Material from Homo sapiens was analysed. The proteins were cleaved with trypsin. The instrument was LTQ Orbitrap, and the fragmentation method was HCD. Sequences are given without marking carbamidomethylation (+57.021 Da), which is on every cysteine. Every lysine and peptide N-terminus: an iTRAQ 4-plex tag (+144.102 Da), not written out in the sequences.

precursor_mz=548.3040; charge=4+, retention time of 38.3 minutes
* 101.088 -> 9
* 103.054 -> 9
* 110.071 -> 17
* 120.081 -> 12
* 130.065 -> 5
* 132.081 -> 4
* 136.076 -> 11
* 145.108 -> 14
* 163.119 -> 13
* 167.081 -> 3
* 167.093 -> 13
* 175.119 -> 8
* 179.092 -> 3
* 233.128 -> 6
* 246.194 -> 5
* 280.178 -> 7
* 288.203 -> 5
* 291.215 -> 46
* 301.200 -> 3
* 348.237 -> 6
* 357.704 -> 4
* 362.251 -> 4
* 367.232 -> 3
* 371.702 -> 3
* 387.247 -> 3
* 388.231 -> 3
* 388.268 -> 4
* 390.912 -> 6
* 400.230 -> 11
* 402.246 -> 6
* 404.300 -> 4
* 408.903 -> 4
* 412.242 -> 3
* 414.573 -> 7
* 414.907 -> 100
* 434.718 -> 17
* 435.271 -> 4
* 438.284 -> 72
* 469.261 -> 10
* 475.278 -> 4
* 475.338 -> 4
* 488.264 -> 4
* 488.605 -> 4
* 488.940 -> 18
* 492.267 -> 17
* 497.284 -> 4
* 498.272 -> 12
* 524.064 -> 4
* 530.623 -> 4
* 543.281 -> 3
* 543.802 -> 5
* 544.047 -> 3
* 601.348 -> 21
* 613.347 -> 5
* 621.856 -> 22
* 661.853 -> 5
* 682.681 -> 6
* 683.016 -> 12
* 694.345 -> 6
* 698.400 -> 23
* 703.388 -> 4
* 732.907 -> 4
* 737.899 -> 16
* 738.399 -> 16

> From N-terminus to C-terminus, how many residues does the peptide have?
It has 14 residues.

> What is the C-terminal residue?
K, that is, lysine.

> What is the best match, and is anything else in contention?
* QRPSEIKDYSPYFK	99%

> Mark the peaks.
414.91 b8^3, 438.28 y2, 291.22 y1, 698.40 y4, 621.86 b8^2, 601.35 y3, 738.40 b10-18^2 M+1, 737.90 b10-18^2, 145.11 cleaved tag, 498.27 b10^3, 120.08 immonium F, 136.08 immonium Y, 469.26 b9^3, 543.80 precursor-18^4, 530.62 b11^3, 703.39 b9^2, 371.70 b5^2, 544.05 precursor-17^4, 412.24 b2-17, 388.23 internal KD

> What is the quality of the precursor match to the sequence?
The calculated m/z equals 548.3034; accordingly, the error equals +1.0 ppm.

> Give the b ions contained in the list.
b5, b8, b9, b10 and b11.

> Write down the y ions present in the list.
y1, y2, y3 and y4.

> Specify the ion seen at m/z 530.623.
The peak at m/z 530.623 is assigned to b11^3, which represents the first 11 residues (QRPSEIKDYSP), charge 3+.